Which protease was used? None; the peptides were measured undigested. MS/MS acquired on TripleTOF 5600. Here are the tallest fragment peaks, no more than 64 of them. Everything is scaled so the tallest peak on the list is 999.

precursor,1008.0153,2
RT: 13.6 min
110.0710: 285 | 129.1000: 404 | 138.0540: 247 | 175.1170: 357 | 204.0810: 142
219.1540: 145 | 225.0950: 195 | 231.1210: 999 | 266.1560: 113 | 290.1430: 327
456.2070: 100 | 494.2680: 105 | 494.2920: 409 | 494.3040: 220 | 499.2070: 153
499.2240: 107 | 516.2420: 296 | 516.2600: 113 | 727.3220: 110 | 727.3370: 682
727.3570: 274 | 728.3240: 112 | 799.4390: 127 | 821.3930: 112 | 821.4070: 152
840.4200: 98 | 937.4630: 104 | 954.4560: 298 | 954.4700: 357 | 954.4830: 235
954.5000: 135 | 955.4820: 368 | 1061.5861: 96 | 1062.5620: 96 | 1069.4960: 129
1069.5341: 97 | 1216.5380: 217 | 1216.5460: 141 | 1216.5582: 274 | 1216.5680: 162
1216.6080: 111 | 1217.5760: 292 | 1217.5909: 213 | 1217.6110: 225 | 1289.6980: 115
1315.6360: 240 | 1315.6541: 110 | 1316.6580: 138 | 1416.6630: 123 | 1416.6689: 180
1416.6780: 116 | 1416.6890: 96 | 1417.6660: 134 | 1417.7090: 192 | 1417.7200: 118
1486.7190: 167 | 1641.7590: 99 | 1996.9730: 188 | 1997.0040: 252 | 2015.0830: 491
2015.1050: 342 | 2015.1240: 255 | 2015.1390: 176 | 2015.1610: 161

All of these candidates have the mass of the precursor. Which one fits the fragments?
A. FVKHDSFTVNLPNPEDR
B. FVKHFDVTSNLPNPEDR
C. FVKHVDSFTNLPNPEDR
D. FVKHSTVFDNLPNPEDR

Candidate D, FVKHSTVFDNLPNPEDR. Count the b and y ions that match: 6 for A, 6 for B, 6 for C and 11 for D.

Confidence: very strong
Ions assigned: 727.3370 = y6; 494.2920 = b4-H2O; 955.4820 = y8 M+1; 175.1170 = y1; 954.4700 = y8; 290.1430 = y2; 516.2420 = y4; 1217.5760 = y10 M+1; 110.0710 = immonium H; 1216.5582 = y10; 1315.6360 = y11; 1486.7190 = y13-NH3; 499.2070 = y4-NH3; 219.1540 = a2; 1316.6580 = y11 M+1; 1417.6660 = y12 M+1; 1069.4960 = y9; 799.4390 = b7; 1416.6780 = y12; 937.4630 = y8-NH3; 840.4200 = y7